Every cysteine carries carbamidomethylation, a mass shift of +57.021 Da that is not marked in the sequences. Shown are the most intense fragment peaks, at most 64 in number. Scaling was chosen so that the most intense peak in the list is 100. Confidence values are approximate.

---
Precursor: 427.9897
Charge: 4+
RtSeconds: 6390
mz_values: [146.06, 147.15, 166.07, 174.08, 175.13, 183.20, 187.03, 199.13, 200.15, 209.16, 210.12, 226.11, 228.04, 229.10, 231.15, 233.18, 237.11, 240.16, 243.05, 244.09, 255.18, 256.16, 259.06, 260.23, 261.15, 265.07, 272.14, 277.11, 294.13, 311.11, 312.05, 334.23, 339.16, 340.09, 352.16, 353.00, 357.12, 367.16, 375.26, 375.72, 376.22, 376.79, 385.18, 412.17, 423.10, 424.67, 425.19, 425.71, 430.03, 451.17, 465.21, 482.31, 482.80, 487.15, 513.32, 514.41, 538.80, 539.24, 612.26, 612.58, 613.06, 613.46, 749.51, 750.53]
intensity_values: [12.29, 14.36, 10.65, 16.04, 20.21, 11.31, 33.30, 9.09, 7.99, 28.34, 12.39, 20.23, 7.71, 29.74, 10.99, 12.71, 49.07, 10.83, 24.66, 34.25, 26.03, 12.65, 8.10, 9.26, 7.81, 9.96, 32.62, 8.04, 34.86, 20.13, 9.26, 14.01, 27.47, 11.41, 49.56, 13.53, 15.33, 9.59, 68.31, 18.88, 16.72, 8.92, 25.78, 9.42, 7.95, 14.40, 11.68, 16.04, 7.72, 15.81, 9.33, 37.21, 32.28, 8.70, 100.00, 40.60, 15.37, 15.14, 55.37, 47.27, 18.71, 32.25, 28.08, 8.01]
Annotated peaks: y1 (175.13) | y2 (272.14) | y3 (385.18) | y4 (513.32) | y6 (749.51) | y6++ (375.26) | y7++ (424.67) | y8++ (482.31) | y9++ (538.80) | y10++ (612.58) | b2 (244.09) | b3 (357.12) | b2-H2O (226.11) | b3-H2O (339.16) | y4 isotope (514.41) | y6 isotope (750.53)
Likeliest peptide: ENLEFIDVHVKLPR
Confidence: 99%
Modifications: none; Molecular formula: C78H125N21O22; Theoretical neutral mass: 1707.9308 Da; Precursor mass error: -0.6 ppm; Bond coverage: 11 of 13; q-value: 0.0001

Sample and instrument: Sample: Mus musculus. enzyme=trypsin. Low-resolution MS/MS; allow 0.5 m/z on fragment masses.